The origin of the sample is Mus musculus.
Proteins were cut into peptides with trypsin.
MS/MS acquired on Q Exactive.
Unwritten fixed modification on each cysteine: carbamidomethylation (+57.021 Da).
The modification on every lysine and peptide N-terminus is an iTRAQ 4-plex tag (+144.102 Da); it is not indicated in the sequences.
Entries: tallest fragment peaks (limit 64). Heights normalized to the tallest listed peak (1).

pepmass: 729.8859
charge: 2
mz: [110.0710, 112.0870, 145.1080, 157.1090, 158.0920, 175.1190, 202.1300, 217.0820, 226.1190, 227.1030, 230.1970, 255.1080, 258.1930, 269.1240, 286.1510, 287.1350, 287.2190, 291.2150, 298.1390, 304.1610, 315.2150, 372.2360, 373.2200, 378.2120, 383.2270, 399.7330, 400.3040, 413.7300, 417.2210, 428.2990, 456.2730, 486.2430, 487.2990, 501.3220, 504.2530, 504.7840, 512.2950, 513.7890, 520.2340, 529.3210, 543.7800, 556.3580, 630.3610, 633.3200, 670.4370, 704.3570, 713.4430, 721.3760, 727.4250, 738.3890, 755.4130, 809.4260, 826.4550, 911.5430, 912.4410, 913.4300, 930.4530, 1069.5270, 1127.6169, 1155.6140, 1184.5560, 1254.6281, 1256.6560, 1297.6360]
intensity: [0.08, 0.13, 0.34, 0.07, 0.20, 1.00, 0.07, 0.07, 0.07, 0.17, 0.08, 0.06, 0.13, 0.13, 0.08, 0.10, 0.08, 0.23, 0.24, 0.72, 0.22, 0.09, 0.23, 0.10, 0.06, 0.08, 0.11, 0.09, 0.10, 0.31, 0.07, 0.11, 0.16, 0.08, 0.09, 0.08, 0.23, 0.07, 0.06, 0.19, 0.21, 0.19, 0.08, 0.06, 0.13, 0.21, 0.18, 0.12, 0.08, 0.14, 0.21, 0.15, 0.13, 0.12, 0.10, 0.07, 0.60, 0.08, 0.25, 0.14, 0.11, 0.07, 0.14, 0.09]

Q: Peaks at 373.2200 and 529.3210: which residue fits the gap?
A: The difference is 156.1010, which corresponds to arginine (R), residue mass 156.1011.

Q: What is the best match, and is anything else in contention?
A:
1. IDRPEAISEER, 99%

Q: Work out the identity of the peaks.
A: 112.0870 (imm(R-NH3)), 145.1080 (whole tag), 157.1090 (y1-H2O), 158.0920 (y1-NH3), 175.1190 (y1), 217.0820 (SE internal), 227.1030 (PE internal), 230.1970 (a1), 258.1930 (b1), 286.1510 (y2-H2O), 287.1350 (y2-NH3), 298.1390 (PEA internal), 304.1610 (y2), 373.2200 (b2), 378.2120 (b5(2+)), 413.7300 (b6(2+)), 501.3220 (a3), 504.7840 (b8-H2O(2+)), 512.2950 (b3-NH3), 513.7890 (b8(2+)), 520.2340 (y4), 529.3210 (b3), 543.7800 (y9(2+)), 633.3200 (y5), 704.3570 (y6), 721.3760 (precursor-NH3(2+)), 727.4250 (a5), 738.3890 (b5-NH3), 755.4130 (b5), 809.4260 (b6-NH3), 826.4550 (b6), 912.4410 (y8-H2O), 913.4300 (y8-NH3), 930.4530 (y8), 1069.5270 (y9-NH3), 1127.6169 (a9), 1155.6140 (b9), 1184.5560 (y10-NH3)

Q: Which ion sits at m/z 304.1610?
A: The peak at m/z 304.1610 is assigned to y2, which represents the last 2 residues (ER), charge 1+.

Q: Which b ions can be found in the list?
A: b1, b2, b3, b5, b6, b8 and b9.